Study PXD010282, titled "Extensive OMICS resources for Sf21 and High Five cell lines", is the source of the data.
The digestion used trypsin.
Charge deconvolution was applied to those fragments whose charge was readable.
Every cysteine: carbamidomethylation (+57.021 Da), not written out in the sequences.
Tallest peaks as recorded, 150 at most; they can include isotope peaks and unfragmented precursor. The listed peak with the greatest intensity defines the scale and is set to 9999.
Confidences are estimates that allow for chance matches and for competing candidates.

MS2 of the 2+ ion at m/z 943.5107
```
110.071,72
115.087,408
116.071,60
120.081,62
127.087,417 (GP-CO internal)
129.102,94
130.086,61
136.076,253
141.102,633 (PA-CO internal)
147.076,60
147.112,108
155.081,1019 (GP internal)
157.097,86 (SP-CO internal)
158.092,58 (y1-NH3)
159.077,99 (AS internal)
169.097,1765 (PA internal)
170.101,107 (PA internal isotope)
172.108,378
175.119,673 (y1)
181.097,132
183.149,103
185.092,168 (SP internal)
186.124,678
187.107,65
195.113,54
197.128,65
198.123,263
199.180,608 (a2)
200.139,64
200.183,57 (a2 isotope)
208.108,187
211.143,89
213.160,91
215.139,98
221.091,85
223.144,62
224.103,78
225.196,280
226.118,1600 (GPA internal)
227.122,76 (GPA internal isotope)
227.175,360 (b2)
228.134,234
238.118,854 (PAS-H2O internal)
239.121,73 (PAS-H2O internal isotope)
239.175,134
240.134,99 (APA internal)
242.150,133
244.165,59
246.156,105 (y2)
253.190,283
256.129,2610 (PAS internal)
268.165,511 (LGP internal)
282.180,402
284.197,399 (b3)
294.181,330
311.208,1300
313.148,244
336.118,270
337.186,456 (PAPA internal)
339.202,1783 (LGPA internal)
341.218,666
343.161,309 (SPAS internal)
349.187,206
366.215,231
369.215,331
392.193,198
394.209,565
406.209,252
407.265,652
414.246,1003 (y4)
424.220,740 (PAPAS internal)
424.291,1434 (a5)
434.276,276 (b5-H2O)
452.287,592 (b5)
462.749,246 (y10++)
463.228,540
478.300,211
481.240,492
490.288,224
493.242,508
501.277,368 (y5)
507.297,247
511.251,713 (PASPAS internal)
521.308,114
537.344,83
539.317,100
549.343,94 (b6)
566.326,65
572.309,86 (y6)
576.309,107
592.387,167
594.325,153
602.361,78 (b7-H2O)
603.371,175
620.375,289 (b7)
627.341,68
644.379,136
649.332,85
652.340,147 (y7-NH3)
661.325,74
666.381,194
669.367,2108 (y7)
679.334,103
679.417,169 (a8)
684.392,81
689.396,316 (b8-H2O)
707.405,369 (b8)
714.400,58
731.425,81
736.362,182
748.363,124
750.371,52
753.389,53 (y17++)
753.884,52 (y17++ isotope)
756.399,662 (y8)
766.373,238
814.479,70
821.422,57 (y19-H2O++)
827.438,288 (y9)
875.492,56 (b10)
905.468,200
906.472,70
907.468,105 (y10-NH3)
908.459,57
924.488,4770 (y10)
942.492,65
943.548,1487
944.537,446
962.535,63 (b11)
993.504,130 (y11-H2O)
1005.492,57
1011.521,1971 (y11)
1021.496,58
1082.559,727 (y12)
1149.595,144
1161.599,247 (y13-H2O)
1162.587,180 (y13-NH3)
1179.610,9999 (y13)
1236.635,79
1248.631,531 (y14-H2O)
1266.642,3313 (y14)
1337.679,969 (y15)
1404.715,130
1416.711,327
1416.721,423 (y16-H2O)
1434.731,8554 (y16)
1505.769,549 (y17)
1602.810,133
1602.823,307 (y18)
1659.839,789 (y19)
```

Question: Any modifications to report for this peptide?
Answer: Modifications to report: none.

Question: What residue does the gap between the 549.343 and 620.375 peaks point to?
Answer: Observed 71.032, residue mass 71.037, matched to alanine (A).

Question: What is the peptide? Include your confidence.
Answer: LLGPAPASPASPASPASPAAR
Certainty: 0.99

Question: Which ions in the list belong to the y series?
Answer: y1, y2, y4, y5, y6, y7, y8, y9, y10, y11, y12, y13, y14, y15, y16, y17, y18 and y19.